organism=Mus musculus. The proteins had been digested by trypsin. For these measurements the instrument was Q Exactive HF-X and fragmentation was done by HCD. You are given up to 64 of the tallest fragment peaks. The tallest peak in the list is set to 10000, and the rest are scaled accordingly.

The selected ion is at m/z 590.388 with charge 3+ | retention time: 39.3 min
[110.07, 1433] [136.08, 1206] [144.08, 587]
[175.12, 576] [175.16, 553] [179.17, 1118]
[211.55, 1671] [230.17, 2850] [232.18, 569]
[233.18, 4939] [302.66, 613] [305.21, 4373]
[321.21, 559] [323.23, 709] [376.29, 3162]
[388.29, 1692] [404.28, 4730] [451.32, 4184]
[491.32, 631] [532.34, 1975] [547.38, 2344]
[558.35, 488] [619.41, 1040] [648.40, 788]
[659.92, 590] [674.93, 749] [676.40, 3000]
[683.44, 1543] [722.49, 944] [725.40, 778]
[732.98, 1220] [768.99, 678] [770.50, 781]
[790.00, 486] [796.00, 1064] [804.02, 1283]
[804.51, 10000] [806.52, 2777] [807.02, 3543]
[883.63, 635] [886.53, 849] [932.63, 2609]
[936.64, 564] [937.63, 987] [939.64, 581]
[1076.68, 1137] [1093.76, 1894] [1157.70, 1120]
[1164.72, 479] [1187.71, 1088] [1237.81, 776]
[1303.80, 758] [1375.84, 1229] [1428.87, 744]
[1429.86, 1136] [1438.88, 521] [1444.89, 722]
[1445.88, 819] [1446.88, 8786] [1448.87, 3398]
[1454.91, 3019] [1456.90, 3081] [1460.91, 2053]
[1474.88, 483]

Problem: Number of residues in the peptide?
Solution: Peptide length = 8 residues.

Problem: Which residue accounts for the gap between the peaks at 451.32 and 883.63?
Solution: The two peaks differ by 432.31; this matches lysine (K) with a TMTpro tag, residue mass 432.30.

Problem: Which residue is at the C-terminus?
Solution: That is lysine (K).

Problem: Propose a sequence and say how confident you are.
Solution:
1) [TMTpro]-VQGSPLK[TMTpro]K[TMTpro] | confident, 98%

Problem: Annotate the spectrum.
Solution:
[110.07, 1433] [none] [136.08, 1206] [none] [144.08, 587] [none]
[175.12, 576] [none] [175.16, 553] [none] [179.17, 1118] [none]
[211.55, 1671] [none] [230.17, 2850] [none] [232.18, 569] [none]
[233.18, 4939] [none] [302.66, 613] [none] [305.21, 4373] [whole tag]
[321.21, 559] [none] [323.23, 709] [none] [376.29, 3162] [a(1)]
[388.29, 1692] [none] [404.28, 4730] [b(1)] [451.32, 4184] [y(1)]
[491.32, 631] [none] [532.34, 1975] [b(2)] [547.38, 2344] [y(4)++]
[558.35, 488] [none] [619.41, 1040] [y(6)++] [648.40, 788] [a(4)]
[659.92, 590] [b(7)++] [674.93, 749] [y(7)-NH3++] [676.40, 3000] [b(4)]
[683.44, 1543] [y(7)++] [722.49, 944] [none] [725.40, 778] [none]
[732.98, 1220] [none] [768.99, 678] [none] [770.50, 781] [none]
[790.00, 486] [none] [796.00, 1064] [none] [804.02, 1283] [none]
[804.51, 10000] [none] [806.52, 2777] [none] [807.02, 3543] [none]
[883.63, 635] [y(2)] [886.53, 849] [b(6)] [932.63, 2609] [none]
[936.64, 564] [none] [937.63, 987] [none] [939.64, 581] [none]
[1076.68, 1137] [none] [1093.76, 1894] [y(4)] [1157.70, 1120] [none]
[1164.72, 479] [none] [1187.71, 1088] [none] [1237.81, 776] [y(6)]
[1303.80, 758] [none] [1375.84, 1229] [none] [1428.87, 744] [none]
[1429.86, 1136] [none] [1438.88, 521] [none] [1444.89, 722] [none]
[1445.88, 819] [none] [1446.88, 8786] [none] [1448.87, 3398] [none]
[1454.91, 3019] [none] [1456.90, 3081] [none] [1460.91, 2053] [none]
[1474.88, 483] [none]

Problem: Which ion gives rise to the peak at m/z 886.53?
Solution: Ion b(6) is the peak at m/z 886.53: the first 6 residues (VQGSPL), charge 1+.

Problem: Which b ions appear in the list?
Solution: b1, b2, b4, b6 and b7.

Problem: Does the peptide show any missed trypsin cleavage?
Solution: 1 altogether: after K7.

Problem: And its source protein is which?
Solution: A-kinase anchor protein 12 (Akap12, Q9WTQ5), residues 495 to 502.